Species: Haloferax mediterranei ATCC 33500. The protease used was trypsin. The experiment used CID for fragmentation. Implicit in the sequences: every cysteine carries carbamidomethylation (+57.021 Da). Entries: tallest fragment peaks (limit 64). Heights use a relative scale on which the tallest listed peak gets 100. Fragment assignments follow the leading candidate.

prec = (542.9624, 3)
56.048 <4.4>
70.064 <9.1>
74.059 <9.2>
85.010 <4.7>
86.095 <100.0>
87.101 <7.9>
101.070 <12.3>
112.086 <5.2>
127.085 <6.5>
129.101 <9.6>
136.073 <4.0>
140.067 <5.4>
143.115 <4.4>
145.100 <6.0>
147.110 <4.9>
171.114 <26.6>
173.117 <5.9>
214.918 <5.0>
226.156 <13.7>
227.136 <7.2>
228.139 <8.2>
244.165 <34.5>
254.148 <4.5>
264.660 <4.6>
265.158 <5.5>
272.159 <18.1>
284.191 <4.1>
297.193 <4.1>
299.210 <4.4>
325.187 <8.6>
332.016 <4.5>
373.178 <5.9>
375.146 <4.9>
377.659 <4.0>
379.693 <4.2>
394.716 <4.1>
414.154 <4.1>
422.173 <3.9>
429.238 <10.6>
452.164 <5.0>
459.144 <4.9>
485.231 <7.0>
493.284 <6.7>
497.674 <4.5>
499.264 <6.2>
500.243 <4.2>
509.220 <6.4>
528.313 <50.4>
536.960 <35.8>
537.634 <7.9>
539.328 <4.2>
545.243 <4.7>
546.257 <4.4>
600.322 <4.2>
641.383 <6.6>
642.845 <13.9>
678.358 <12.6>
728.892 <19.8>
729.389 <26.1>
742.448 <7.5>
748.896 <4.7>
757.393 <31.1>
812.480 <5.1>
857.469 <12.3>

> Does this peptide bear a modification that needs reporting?
No, nothing to report.

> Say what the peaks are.
70.064 [immonium P] | 74.059 [immonium T] | 86.095 [immonium L/I] | 101.070 [immonium Q] | 129.101 [y1-H2O] | 143.115 [a2] | 147.110 [y1] | 171.114 [b2] | 226.156 [y2-H2O] | 227.136 [y2-NH3] | 244.165 [y2] | 254.148 [b3-H2O] | 264.660 [y5++] | 272.159 [b3] | 325.187 [b4-H2O] | 429.238 [y4] | 485.231 [b10-NH3++] | 493.284 [y9++] | 528.313 [y5] | 536.960 [prec-H2O+++] | 642.845 [y12++] | 678.358 [y13++] | 728.892 [y14++] | 729.389 [y14++ M+1] | 742.448 [y7] | 757.393 [y15++] | 857.469 [y8]

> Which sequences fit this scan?
LGTASDPKDTIVGQPK
How sure: 99%